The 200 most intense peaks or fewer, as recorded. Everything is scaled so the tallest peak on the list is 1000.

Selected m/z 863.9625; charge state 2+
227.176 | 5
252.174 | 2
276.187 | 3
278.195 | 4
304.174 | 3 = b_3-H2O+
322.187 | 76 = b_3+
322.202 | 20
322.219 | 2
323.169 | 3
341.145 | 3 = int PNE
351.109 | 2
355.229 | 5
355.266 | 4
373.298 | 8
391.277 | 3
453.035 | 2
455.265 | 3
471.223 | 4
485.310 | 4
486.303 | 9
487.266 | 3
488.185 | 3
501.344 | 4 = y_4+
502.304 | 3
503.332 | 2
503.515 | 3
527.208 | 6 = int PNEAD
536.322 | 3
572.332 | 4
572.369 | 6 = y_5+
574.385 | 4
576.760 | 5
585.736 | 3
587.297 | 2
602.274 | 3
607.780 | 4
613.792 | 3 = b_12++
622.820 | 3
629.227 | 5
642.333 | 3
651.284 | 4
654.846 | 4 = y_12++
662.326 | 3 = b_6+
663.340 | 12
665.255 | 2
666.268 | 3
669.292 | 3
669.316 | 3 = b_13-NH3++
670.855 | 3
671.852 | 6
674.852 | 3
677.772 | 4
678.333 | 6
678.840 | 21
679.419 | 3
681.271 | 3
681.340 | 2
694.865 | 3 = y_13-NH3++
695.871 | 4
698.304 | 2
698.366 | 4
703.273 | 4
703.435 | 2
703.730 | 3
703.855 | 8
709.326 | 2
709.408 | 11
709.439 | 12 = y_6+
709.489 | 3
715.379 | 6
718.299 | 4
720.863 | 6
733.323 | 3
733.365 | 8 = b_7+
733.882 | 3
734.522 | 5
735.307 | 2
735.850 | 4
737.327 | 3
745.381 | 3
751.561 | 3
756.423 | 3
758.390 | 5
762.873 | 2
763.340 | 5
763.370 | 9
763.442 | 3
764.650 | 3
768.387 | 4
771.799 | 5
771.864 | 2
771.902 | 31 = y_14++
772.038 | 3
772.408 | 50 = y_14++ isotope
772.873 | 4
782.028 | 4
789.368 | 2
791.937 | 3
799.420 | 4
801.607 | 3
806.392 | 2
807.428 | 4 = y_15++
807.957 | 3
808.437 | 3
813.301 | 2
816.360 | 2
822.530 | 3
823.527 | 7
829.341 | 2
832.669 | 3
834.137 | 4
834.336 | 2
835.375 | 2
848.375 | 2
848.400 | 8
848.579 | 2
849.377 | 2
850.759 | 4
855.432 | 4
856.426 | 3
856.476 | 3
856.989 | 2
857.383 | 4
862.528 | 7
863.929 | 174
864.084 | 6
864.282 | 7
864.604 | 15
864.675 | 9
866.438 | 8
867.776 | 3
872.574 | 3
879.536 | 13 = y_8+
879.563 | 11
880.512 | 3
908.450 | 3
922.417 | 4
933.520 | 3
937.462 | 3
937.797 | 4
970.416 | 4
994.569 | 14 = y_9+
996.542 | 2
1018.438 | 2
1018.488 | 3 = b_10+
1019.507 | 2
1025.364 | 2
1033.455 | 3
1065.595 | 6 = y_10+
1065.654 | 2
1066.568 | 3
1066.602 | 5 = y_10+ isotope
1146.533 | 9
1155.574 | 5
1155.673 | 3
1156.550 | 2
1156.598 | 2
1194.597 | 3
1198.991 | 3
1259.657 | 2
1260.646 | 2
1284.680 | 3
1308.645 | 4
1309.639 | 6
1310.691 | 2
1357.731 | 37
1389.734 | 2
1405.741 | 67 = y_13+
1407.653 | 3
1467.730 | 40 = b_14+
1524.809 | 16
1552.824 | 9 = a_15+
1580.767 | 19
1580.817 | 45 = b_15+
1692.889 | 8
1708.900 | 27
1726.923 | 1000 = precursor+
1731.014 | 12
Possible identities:
#1 IAHPNEADGLHAQLLK [probable, 90%]
Monoisotopic mass: 1725.9162 Da; Precursor mass error: -3.3 ppm; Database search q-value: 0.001; Measured neutral mass: 1725.910 Da; Termini: one end was not made by the enzyme; Order not fixed by the main ion series: N5-E6, G9-L10, Q13-L14

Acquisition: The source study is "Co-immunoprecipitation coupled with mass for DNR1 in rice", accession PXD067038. organism=Oryza sativa. Sample details: strain: Zhonghua 11; genotype: pAct::DNR1-Flag transgenic; treatment: anti-Flag co-immunoprecipitation of DNR1-Flag; extract: anti-Flag immunoprecipitate, gel band. Enzyme used for proteolysis: trypsin. Fragmentation was carried out by CID, with autoflex as the instrument.